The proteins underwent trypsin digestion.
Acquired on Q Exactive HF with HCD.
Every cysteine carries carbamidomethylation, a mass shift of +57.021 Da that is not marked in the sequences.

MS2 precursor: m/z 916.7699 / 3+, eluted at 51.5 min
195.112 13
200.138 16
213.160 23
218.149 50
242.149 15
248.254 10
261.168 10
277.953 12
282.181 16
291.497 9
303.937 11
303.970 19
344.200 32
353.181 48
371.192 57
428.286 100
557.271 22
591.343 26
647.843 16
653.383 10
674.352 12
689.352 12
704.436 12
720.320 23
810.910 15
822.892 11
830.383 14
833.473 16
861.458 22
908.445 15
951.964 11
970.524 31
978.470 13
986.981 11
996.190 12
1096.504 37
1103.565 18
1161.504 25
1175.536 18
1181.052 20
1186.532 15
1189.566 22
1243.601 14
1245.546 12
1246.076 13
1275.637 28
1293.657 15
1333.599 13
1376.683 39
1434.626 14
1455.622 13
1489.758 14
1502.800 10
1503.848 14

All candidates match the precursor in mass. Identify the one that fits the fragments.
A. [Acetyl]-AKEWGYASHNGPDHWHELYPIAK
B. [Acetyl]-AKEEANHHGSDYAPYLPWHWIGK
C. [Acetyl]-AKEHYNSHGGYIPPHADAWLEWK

[Acetyl]-AKEWGYASHNGPDHWHELYPIAK, choice A.

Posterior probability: 99%
Ions assigned:
y2-H2O: 200.138
y2: 218.149
b2: 242.149
int(PIA): 282.181
b3-H2O: 353.181
b3: 371.192
y4: 428.286
b4: 557.271
y5: 591.343
y6: 704.436
b7-H2O: 830.383
y7: 833.473
y8: 970.524
y19++: 1096.504
y20-NH3++: 1181.052
b10: 1186.532
y20++: 1189.566
y21-NH3++: 1245.546
y10: 1293.657
b13: 1455.622